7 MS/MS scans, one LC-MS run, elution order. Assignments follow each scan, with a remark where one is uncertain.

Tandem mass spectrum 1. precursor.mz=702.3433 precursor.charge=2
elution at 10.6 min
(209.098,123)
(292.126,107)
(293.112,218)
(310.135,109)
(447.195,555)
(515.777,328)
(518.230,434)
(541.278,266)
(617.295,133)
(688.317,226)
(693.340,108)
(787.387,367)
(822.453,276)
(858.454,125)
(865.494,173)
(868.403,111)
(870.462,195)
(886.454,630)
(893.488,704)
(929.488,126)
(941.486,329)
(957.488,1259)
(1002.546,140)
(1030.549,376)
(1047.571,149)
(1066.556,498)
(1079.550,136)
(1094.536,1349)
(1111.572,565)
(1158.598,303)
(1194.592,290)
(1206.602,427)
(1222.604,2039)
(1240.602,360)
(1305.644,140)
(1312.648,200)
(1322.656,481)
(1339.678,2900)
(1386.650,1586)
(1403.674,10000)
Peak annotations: 310.14 [y2], 447.20 [y3], 518.23 [y4], 617.30 [y5], 541.28 [b4], 688.32 [b5], 787.39 [b6], 886.45 [b7], 957.49 [b8], 1094.54 [b9], 1222.60 [b10], 292.13 [y2-H2O], 293.11 [y2-NH3], 822.45 [b7-CH4SO], 893.49 [b8-CH4SO], 1030.55 [b9-CH4SO], 1158.60 [b10-CH4SO], 858.45 [a7], 929.49 [a8], 1066.56 [a9], 1194.59 [a10], 693.34 [precursor-H2O++], 1403.67 [precursor]
What it could be:
  RQQQM[Oxidation]VVAHQY (0.99)
PTMs: oxidation on M5
Theoretical neutral mass: 1402.6776 Da
Share of listed intensity explained: 71%
Protein: Tensin-3 (TNS3, Q68CZ2)
Location: 591-601
Taxon: Homo sapiens
Observed mass: 1402.672 Da
Residues whose order the peaks leave open: R1-Q4

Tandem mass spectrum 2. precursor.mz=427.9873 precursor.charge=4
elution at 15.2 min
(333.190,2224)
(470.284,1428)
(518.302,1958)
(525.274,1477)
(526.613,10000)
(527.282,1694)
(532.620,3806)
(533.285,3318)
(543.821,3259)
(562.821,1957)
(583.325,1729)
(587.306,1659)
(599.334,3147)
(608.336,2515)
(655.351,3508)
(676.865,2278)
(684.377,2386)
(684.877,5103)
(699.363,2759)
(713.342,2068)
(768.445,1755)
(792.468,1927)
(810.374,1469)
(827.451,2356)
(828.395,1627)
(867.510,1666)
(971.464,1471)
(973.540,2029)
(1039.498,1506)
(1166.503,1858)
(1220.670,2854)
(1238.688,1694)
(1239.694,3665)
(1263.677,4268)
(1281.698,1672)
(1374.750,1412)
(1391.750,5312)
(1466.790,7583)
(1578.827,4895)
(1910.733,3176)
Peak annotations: 333.19 [y2], 518.30 [y4], 655.35 [y5], 768.45 [y6], 867.51 [y7], 562.82 [y9++], 1238.69 [y10], 684.38 [y11++], 1466.79 [y12], 532.62 [y13+++], 1220.67 [y10-H2O], 1578.83 [y13-NH3], 587.31 [b10-H2O++]
What it could be:
  IEVENKEVLHGKKW (0.99)
PTMs: none
Theoretical neutral mass: 1707.9308 Da
Share of listed intensity explained: 34%
Protein: Protein mono-ADP-ribosyltransferase PARP14 (PARP14, Q460N5)
Location: 601-614
Taxon: Homo sapiens
Observed mass: 1707.920 Da
Residues whose order the peaks leave open: K6-E7, G11-K12, K13-W14

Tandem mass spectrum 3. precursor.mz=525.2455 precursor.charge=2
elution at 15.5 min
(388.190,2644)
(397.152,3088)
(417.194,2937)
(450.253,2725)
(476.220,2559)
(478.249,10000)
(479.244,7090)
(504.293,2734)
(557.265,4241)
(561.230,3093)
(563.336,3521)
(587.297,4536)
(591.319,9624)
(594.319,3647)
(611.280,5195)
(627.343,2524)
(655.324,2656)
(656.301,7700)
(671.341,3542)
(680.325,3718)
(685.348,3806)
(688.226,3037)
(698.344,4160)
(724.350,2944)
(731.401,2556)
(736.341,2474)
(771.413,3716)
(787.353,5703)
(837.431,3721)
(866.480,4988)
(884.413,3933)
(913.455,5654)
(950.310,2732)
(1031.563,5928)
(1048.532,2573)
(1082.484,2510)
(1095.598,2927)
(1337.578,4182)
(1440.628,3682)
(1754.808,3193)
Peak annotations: no assignments
What it could be: no reliable match
Observed mass: 1048.476 Da

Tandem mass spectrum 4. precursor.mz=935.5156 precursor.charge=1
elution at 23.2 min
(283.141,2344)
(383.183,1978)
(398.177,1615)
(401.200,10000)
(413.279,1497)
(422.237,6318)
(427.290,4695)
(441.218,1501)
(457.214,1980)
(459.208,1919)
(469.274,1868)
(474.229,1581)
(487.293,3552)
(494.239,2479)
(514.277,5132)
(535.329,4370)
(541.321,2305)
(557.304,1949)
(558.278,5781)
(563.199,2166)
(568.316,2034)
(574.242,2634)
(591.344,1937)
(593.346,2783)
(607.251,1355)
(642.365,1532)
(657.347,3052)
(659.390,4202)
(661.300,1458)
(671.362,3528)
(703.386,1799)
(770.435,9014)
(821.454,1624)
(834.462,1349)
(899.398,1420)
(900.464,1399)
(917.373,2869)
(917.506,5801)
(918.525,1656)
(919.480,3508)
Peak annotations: 422.24 [y3], 535.33 [y4], 834.46 [y7], 401.20 [b4], 514.28 [b5], 642.37 [b6], 770.44 [b7], 703.39 [y6-H2O], 383.18 [b4-H2O], 917.51 [precursor-H2O], 918.53 [precursor-H2O 13C]
What it could be:
  TLEGIKQF (0.90)
PTMs: none
Theoretical neutral mass: 934.5124 Da
Share of listed intensity explained: 41%
Observed mass: 934.508 Da
Residues whose order the peaks leave open: L2-G4

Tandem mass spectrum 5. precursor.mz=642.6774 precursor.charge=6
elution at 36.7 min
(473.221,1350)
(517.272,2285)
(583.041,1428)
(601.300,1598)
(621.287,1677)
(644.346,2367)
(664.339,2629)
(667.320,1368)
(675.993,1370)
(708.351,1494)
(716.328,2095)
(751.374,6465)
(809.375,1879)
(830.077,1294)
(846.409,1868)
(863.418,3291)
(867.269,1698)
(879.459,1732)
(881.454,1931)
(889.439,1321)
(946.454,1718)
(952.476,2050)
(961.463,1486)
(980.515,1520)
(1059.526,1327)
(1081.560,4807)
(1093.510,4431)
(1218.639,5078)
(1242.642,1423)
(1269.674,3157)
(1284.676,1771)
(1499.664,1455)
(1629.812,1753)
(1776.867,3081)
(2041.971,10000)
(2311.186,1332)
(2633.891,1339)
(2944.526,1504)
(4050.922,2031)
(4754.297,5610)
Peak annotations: no assignments
What it could be: unknown
Observed mass: 3850.021 Da

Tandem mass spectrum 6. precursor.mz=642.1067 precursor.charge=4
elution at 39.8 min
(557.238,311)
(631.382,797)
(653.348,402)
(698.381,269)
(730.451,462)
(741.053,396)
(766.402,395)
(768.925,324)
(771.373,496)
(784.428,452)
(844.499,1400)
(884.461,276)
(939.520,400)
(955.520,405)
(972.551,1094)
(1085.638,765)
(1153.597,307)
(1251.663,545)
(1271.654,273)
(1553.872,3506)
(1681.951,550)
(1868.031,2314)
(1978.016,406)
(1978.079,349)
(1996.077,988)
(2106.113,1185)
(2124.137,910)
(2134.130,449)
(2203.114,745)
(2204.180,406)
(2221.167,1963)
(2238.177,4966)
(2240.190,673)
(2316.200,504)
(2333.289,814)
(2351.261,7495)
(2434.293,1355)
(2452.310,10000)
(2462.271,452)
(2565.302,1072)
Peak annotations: 631.38 [y5], 730.45 [y6], 844.50 [y7], 972.55 [y8], 1085.64 [y9], 1553.87 [y13], 1681.95 [y14], 1868.03 [y15], 1996.08 [y16], 2124.14 [y17], 2238.18 [y18], 2351.26 [y19], 784.43 [y19+++], 2452.31 [y20], 698.38 [b6], 884.46 [b7], 955.52 [y8-NH3], 768.93 [y13-NH3++], 1978.08 [y16-H2O], 2106.11 [y17-H2O], 2221.17 [y18-NH3], 2333.29 [y19-H2O], 2434.29 [y20-H2O], 557.24 [internal NQQW]
What it could be:
  ITINQQWKPIEELQNVQRVTK (0.99)
PTMs: none
Theoretical neutral mass: 2564.4075 Da
Share of listed intensity explained: 84%
Protein: Normal mucosa of esophagus-specific gene 1 protein (NMES1, Q9C002)
Location: 63-83
Taxon: Homo sapiens
Observed mass: 2564.398 Da
Residues whose order the peaks leave open: P9-E12, Q17-K21

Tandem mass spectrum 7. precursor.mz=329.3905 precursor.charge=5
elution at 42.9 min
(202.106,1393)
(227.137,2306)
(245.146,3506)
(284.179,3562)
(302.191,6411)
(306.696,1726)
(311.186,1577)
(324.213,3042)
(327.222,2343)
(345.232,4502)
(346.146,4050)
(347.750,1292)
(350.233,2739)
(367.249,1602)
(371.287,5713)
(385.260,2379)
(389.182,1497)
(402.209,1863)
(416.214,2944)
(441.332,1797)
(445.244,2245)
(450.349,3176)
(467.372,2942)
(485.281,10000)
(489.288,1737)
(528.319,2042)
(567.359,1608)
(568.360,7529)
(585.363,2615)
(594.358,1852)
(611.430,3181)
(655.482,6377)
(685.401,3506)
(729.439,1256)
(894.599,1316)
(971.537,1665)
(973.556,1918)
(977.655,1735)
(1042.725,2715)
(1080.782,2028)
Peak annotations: no assignments
What it could be: no confident match
Observed mass: 1641.916 Da

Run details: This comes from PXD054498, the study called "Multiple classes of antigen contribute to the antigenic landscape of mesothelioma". This one is from Homo sapiens. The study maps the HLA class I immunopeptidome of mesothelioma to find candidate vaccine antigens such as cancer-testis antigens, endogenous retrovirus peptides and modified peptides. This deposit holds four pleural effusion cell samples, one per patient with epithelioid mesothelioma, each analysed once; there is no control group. Sample conditions: material: pleural effusion cells; clinical group: epithelioid malignant pleural mesothelioma; extract: HLA class I peptides (W6/32 immunoprecipitation). Prep note: protease digestion skipped. The instrument used was Bruker Daltonics timsTOF series.